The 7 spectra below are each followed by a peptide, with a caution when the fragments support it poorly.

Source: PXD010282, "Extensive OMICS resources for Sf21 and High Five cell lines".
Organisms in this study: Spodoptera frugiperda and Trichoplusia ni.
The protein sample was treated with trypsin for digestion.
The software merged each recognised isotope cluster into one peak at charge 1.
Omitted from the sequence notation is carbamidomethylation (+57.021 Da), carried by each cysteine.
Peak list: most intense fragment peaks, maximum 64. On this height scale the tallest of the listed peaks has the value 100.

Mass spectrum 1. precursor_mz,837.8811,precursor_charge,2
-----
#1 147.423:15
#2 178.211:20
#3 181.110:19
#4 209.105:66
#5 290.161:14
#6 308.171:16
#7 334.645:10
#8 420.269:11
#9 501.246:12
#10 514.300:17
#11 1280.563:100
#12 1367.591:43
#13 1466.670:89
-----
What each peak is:
501.25 y3 +YYR
1280.56 y9
1367.59 y10 +S
1466.67 y11 +V
209.11 b2 +HA
308.17 b3 +V
290.16 b3-H2O
181.11 a2
Rank 1: HAVSPQEYFDYYR
How sure: good

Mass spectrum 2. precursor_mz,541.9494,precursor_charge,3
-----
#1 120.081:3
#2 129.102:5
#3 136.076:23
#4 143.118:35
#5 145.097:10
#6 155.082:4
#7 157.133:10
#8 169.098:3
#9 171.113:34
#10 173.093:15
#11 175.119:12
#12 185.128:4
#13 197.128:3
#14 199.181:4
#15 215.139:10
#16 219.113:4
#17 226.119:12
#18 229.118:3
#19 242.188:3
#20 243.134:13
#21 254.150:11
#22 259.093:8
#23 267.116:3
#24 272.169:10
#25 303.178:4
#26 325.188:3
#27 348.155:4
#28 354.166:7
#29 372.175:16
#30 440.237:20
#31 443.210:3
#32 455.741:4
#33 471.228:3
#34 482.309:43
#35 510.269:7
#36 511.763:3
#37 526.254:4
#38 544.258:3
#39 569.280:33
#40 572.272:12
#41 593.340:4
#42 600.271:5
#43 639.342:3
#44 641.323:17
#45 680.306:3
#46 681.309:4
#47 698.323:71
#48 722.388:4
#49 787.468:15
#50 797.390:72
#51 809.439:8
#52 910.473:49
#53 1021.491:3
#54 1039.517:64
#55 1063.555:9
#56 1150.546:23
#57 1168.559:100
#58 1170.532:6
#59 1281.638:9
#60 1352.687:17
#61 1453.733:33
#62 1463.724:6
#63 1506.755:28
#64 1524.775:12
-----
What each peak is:
175.12 y1 +R
303.18 y2 +Q
440.24 y3 +H
569.28 y4 +E
698.32 y5 +E
797.39 y6 +V
910.47 y7 +L
455.74 y7^2
1039.52 y8 +E
1168.56 y9 +E
1281.64 y10 +I
641.32 y10^2
1352.69 y11 +A
1453.73 y12 +T
1524.78 y13 +A
171.11 b2 +VA
680.31 y5-H2O
1150.55 y9-H2O
1506.76 y13-H2O
254.15 b3-H2O
325.19 b4-H2O
809.44 b8-H2O
143.12 a2
145.10 internal-AT-CO
155.08 internal-AT-H2O
157.13 internal-AI-CO
173.09 internal-AT
185.13 internal-AI
215.14 internal-IE-CO
229.12 internal-VE
243.13 internal-IE
259.09 internal-EE
354.17 internal-IEE-H2O
372.18 internal-IEE
443.21 internal-AIEE
Rank 1: VATAIEELVEEHQR
How sure: firm

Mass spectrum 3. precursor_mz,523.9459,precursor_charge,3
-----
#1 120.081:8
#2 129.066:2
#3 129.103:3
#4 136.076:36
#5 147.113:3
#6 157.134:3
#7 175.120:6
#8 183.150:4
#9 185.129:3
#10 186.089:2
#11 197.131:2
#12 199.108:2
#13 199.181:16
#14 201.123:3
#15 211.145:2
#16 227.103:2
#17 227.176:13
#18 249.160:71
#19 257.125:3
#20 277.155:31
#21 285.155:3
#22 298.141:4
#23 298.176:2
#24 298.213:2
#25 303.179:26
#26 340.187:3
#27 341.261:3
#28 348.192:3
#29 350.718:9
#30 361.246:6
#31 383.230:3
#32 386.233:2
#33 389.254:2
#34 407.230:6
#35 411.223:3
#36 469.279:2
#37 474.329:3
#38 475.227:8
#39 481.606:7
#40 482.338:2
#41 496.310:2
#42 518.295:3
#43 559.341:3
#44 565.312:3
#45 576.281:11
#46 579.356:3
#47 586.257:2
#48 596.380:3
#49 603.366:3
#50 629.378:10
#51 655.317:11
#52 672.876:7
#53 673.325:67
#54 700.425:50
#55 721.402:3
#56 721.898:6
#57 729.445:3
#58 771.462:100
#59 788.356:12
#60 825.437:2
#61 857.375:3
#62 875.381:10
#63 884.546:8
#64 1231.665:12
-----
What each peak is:
175.12 y1 +R
303.18 y2 +Q
475.23 y4 +GD
576.28 y5 +T
673.33 y6 +P
788.36 y7 +D
875.38 y8 +S
227.18 b2 +LL
482.34 b5 +LAA
596.38 b6 +N
655.32 y6-H2O
857.38 y8-H2O
579.36 b6-NH3
199.18 a2
257.13 internal-AAN
285.16 internal-ANV
298.21 internal-LLA
Rank 1: LLLAANVSDPTGDQR
How sure: firm

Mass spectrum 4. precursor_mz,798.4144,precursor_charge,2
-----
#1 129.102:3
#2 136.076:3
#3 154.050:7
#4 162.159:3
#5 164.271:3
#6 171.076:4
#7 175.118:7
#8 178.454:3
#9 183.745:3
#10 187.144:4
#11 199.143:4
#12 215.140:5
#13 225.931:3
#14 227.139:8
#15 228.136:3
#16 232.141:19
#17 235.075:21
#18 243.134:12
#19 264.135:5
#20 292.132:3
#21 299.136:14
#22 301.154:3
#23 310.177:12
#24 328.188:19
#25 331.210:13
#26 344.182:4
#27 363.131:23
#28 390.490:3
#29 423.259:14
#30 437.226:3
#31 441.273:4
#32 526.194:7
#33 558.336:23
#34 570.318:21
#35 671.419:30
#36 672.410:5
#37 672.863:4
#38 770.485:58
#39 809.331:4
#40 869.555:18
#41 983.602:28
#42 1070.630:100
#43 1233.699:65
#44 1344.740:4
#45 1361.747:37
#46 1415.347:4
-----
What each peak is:
175.12 y1 +R
232.14 y2 +G
331.21 y3 +V
558.34 y5 +NL
671.42 y6 +I
770.49 y7 +V
869.56 y8 +V
983.60 y9 +N
1070.63 y10 +S
1233.70 y11 +Y
1361.75 y12 +Q
235.08 b2 +SM(ox)
363.13 b3 +Q
526.19 b4 +Y
1344.74 y12-NH3
672.86 y12-NH3^2
171.08 b2-CH4SO
299.14 b3-CH4SO
199.14 internal-VV
228.14 internal-IN
136.08 imm. Y
Rank 1: SM(ox)QYSNVVINLVGR
How sure: firm

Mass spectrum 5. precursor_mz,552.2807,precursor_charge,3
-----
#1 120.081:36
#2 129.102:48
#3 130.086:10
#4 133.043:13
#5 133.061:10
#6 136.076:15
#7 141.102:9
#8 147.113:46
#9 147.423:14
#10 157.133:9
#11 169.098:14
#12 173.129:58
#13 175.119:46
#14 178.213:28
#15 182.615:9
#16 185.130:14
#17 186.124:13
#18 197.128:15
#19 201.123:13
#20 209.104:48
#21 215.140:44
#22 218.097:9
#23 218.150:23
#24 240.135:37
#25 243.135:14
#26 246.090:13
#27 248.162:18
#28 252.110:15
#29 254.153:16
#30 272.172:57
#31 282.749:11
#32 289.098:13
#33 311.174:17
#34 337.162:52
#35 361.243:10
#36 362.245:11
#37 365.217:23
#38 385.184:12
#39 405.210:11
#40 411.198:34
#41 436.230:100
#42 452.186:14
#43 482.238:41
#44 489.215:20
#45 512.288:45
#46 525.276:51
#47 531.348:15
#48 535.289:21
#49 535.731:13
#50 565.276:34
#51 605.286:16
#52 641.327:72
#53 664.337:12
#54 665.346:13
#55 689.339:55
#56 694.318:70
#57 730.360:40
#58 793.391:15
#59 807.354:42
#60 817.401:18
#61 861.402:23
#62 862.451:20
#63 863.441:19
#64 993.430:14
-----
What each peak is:
147.11 y1 +K
361.24 y3 +TL
531.35 y5 +AV
862.45 y8 +TDD
252.11 b2 +NH
452.19 b4 +AE
565.28 b5 +L
694.32 b6 +E
793.39 b7 +V
129.10 y1-H2O
130.09 y1-NH3
Rank 1: NHAELEVTDDAVTLK
How sure: good

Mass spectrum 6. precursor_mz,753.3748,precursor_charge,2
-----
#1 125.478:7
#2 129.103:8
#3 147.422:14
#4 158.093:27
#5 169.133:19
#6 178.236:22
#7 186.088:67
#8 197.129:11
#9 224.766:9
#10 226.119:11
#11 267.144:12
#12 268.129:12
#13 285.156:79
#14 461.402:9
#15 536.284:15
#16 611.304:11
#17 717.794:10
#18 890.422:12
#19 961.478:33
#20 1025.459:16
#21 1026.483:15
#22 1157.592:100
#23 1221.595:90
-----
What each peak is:
536.28 y4
1221.60 y11
611.30 y11^2
186.09 b2 +NA
285.16 b3 +V
129.10 y1-H2O
961.48 y9-CH4SO
1157.59 y11-CH4SO
267.14 b3-H2O
268.13 b3-NH3
158.09 a2
169.13 internal-VP-CO
197.13 internal-VP
Rank 1: NAVPVAGM(ox)VDNFQK
How sure: good

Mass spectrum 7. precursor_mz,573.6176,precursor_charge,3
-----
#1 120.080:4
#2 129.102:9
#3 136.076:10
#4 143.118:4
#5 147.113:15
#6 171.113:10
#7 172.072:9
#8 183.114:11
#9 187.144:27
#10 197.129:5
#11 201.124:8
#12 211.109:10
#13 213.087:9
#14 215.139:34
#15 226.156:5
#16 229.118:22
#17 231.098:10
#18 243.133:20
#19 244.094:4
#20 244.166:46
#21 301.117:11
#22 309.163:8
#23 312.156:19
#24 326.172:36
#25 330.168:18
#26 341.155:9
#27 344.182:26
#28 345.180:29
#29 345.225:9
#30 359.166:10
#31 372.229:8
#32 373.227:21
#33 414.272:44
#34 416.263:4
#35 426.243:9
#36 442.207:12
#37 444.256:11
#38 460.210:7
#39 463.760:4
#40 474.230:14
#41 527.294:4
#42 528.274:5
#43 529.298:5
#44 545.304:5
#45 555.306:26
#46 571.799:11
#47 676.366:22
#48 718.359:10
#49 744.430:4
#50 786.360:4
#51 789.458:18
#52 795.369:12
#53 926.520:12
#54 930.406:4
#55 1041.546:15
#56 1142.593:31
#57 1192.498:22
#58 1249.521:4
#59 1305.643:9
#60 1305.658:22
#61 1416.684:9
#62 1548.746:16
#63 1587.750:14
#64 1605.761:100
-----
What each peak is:
147.11 y1 +K
414.27 y4 +GPL
529.30 y5 +D
676.37 y6 +F
789.46 y7 +I
926.52 y8 +H
463.76 y8^2
1041.55 y9 +D
1142.59 y10 +T
571.80 y10^2
1305.64 y11 +Y
1548.75 y13 +NE
1605.76 y14 +G
171.11 b2 +IG
930.41 b8
129.10 y1-H2O
330.17 y6-NH3^2
1416.68 y12-H2O
1587.75 y14-H2O
143.12 a2
301.12 internal-GNE
120.08 imm. F
136.08 imm. Y
Rank 1: IGNEYTDHIFDGPLK
How sure: fair
Not ruled out: IGNEYTDHIFDGLPK (speculative)
The peaks leave doubt about the order of one residue pair.